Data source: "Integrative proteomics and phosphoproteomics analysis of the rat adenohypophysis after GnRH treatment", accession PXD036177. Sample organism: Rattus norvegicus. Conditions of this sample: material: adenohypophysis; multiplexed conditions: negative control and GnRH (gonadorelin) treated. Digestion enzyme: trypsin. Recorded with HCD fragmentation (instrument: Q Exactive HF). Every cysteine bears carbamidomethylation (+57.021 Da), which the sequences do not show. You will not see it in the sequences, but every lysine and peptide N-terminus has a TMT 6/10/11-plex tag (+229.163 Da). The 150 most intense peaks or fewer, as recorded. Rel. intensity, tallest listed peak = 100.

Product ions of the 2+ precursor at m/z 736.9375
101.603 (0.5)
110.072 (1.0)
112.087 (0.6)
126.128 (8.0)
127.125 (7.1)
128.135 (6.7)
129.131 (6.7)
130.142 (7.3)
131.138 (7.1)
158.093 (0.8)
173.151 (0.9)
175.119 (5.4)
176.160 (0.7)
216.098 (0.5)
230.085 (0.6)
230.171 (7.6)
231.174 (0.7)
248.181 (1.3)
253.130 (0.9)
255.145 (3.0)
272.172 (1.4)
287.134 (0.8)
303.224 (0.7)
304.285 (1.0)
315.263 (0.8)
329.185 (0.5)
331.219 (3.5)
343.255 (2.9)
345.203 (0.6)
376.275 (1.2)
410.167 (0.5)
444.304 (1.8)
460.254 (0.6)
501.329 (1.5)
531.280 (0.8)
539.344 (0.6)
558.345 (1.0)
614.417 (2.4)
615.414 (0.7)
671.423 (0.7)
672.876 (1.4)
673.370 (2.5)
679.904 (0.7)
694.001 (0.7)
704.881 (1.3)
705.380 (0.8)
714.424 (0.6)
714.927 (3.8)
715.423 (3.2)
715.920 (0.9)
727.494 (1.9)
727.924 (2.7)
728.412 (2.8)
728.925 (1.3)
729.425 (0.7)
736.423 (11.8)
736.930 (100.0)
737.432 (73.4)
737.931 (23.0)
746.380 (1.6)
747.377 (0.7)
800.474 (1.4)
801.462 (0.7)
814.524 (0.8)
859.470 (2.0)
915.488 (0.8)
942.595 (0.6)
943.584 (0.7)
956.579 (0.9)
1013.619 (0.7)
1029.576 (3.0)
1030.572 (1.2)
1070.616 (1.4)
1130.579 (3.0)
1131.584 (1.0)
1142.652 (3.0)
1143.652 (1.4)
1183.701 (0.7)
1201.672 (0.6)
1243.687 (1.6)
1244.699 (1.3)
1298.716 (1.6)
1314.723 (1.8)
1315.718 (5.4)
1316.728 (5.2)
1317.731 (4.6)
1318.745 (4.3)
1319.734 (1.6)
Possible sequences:
  TLGIISQASTPR (secure)
Modifications: only the fixed ones
Molecular formula: C61[13C]4H114N17[15N]O20
Calculated mass: 1471.8561 Da
Precursor mass error: +2.9 ppm
Share of listed intensity explained: 26%
Cleavages seen: 10 of 11
Measured neutral mass: 1471.860 Da
Assignments: 112.087 is imm R-NH3, 126.128 is tag reporter, 127.125 is tag reporter, 128.135 is tag reporter, 129.131 is tag reporter, 130.142 is tag reporter, 131.138 is tag reporter, 158.093 is y1-NH3, 175.119 is y1, 216.098 is int. SQ, 230.171 is whole tag, 231.174 is whole tag M+1, 255.145 is y2-NH3, 272.172 is y2, 287.134 is int. SQA, 303.224 is a1, 329.185 is int. ISQ, 331.219 is b1, 444.304 is b2, 460.254 is y4, 501.329 is b3, 531.280 is y5, 614.417 is b4, 727.494 is b5, 727.924 is prec-H2O 2+, 728.412 is prec-NH3 2+, 746.380 is y7, 747.377 is y7 M+1, 814.524 is b6, 859.470 is y8, 942.595 is b7, 1013.619 is b8, 1029.576 is y10, 1030.572 is y10 M+1, 1142.652 is y11, 1143.652 is y11 M+1, 1183.701 is b10-H2O
Further peaks fit a co-eluting peptide: LSQLEGVNVER/2 at m/z 736.92, with 558.345 is b3, 673.370 is y6, 800.474 is b5, 915.488 is y8, 1130.579 is y10, 1298.716 is b10